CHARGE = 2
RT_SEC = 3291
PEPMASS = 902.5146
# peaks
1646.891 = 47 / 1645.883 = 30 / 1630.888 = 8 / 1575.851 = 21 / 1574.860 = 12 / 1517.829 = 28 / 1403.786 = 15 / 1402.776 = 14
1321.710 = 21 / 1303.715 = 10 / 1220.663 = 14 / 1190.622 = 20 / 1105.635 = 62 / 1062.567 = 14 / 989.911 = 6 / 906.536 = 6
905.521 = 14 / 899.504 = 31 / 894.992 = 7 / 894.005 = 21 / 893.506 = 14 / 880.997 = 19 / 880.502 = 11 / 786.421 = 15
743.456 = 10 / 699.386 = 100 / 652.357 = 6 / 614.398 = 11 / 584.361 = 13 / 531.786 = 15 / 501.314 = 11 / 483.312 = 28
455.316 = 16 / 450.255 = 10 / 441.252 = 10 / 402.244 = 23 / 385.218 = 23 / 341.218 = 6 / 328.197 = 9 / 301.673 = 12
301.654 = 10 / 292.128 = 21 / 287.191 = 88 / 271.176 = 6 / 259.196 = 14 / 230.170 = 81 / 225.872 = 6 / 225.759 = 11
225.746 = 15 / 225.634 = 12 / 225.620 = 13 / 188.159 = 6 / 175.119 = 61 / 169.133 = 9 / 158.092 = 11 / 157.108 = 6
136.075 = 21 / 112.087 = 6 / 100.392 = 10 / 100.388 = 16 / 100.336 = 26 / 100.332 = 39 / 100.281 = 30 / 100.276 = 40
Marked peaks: {"175.119": "y1", "402.244": "y4", "501.314": "y5", "614.398": "y6", "905.521": "y8", "1105.635": "y10", "1220.663": "y11", "1321.710": "y12", "1517.829": "y14", "287.191": "b1", "483.312": "b3", "584.361": "b4", "699.386": "b5", "786.421": "b6", "899.504": "b7", "1062.567": "b8", "1190.622": "b9", "1303.715": "b10", "1402.776": "b11", "157.108": "y1-H2O", "158.092": "y1-NH3", "271.176": "y2-NH3", "328.197": "y3-NH3", "385.218": "y4-NH3", "652.357": "y12-H2O++", "259.196": "a1", "455.316": "a3", "893.506": "precursor-H2O++", "894.005": "precursor-NH3++", "292.128": "internal-YQ", "341.218": "internal-QLV", "112.087": "imm(R-NH3)", "136.075": "imm(Y)", "230.170": "whole tag", "1403.786": "b11 iso1"}
Matches:
* [+229.1629]-GPVTDSLYQLVGGLR (confidence 99%)
Modified residues: a TMT 6/10/11-plex tag on the N-terminus
Mass error: +2.9 ppm
Protein match: Inosine-5'-monophosphate dehydrogenase (guaB, A0A6P1ZEJ9)
Observed mass: 1803.015 Da
Stretches of unproven order: P2-V3, G12-L14

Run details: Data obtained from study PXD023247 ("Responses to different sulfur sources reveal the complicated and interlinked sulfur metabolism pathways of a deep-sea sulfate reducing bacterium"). The biological source of the sample is Oceanidesulfovibrio marinus. The sample: run type: fraction series; strain: CS1; material: cells. Proteins were digested with trypsin. Instrument used: Q Exactive Plus. Fragmentation used: HCD.